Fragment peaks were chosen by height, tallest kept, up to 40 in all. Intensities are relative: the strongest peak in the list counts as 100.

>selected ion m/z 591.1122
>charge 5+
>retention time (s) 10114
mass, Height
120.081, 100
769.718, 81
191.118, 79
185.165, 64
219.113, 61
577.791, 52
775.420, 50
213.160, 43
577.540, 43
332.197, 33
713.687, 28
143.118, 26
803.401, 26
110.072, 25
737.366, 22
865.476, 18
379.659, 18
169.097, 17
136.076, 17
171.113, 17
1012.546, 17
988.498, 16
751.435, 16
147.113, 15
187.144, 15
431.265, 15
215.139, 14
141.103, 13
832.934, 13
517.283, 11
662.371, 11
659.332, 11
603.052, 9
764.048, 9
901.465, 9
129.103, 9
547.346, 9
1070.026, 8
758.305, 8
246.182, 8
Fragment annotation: 147.113 y1, 246.182 y2, 662.371 y11^2+, 775.420 y13^2+, 517.283 y13^3+, 832.934 y14^2+, 901.465 y15^2+, 988.498 y17^2+, 659.332 y17^3+, 1070.026 y18^2+, 713.687 y18^3+, 737.366 y19^3+, 769.718 y20^3+, 803.401 y21^3+, 219.113 b2, 332.197 b3, 431.265 b4, 129.103 y1-H2O, 191.118 a2, 141.103 int(PA-CO), 169.097 int(PA), 185.165 int(IV-CO), 187.144 int(LT-CO), 213.160 int(IV), 215.139 int(LT), 110.072 immonium H, 120.081 immonium F, 136.076 immonium Y
Candidate peptides: {"AFIVLTPAYSSHDPEALTRELQEHVK": "99%"}
Mods: none
Formula: C133H207N35O41
Theoretical neutral mass: 2950.5189 Da
Error: +1.9 ppm
Share of listed intensity explained: 77%
Cleavages seen: 14 of 25

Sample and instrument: The sample under study is from Homo sapiens. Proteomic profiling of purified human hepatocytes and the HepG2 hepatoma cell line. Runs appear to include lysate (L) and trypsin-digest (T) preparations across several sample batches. Digest: trypsin. Fragmentation mode: HCD.